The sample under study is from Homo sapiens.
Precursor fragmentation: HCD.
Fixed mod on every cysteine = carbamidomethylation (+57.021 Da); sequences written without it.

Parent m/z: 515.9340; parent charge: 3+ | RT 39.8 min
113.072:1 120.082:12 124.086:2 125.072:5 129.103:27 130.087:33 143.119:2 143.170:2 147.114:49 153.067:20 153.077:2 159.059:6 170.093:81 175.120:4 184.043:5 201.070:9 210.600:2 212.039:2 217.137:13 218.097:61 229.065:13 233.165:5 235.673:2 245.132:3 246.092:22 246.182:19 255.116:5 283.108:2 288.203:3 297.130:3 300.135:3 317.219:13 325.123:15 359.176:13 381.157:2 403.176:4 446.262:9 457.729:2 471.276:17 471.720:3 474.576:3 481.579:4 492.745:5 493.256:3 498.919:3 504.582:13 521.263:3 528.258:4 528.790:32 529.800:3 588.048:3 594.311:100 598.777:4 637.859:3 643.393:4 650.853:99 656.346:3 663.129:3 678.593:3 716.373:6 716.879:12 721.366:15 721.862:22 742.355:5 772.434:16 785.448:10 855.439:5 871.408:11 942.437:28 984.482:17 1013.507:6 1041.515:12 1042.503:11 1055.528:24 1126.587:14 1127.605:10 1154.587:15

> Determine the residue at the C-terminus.
Lysine [K].

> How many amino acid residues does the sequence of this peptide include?
13 residues long.

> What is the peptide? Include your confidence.
NMLMDRPLEEAVK
Confidence: confident, 99%

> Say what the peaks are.
| m/z | ion |
|---|---|
| 147.114 | y1 +K |
| 246.182 | y2 +V |
| 317.219 | y3 +A |
| 446.262 | y4 +E |
| 785.448 | y7 +PLE |
| 471.276 | y8++ +R |
| 528.790 | y9++ +D |
| 594.311 | y10++ +M |
| 650.853 | y11++ +L |
| 716.373 | y12++ +M |
| 246.092 | b2 +NM |
| 359.176 | b3 +L |
| 129.103 | y1-H2O |
| 130.087 | y1-NH3 |
| 229.065 | b2-NH3 |
| 218.097 | a2 |
| 217.137 | int(ML-CO) |
| 245.132 | int(ML) |
| 403.176 | int(MDR) |

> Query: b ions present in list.
b2 and b3.